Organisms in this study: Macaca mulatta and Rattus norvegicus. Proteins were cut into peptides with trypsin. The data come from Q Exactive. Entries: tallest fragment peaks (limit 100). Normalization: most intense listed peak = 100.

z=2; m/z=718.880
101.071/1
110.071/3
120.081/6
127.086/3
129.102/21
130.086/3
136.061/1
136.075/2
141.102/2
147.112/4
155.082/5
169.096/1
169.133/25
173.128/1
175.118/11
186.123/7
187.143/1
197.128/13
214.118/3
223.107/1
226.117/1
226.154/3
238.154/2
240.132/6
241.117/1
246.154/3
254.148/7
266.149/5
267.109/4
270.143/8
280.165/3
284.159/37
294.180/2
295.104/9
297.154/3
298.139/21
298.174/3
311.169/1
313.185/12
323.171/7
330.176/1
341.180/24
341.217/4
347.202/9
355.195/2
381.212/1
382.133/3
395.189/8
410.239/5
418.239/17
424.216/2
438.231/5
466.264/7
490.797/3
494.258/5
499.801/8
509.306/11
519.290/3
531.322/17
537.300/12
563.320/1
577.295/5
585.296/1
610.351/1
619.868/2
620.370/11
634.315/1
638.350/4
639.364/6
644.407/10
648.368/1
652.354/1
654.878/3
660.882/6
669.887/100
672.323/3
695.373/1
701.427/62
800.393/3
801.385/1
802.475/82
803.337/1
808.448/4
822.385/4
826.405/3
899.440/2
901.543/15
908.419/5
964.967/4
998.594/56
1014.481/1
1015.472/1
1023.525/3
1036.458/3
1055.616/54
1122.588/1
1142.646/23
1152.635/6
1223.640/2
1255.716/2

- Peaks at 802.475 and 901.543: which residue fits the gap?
  The gap equals 99.068 and corresponds to valine (V), which has a residue mass of 99.068.

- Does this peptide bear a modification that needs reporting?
  Reportable modification: yes; phosphorylation on T1.

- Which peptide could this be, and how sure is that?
  T[+79.9663]LSGPVTGLLATAR
Conf.: confident

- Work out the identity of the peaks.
  175.118 = y1 +R | 246.154 = y2 +A | 347.202 = y3 +T | 418.239 = y4 +A | 531.322 = y5 +L | 644.407 = y6 +L | 701.427 = y7 +G | 802.475 = y8 +T | 901.543 = y9 +V | 998.594 = y10 +P | 499.801 = y10^2+ | 1055.616 = y11 +G | 1142.646 = y12 +S | 295.104 = b2 +T[+79.9663]L | 382.133 = b3 +S | 330.176 = y3-17 | 490.797 = y10-18^2+ | 197.128 = b2-98 | 284.159 = b3-98 | 341.180 = b4-98 | 438.231 = b5-98 | 537.300 = b6-98 | 638.350 = b7-98 | 695.373 = b8-98 | 808.448 = b9-98 | 267.109 = a2 | 669.887 = p-98^2+ | 127.086 = internal-GP-28 | 155.082 = internal-GP | 254.148 = internal-GPV | 280.165 = internal-PVT-18 | 298.174 = internal-PVT | 355.195 = internal-LSGP

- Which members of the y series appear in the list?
  y1, y2, y3, y4, y5, y6, y7, y8, y9, y10, y11 and y12.

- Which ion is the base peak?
  It is p-98^2+ at m/z 669.887: the whole peptide after loss of phosphoric acid.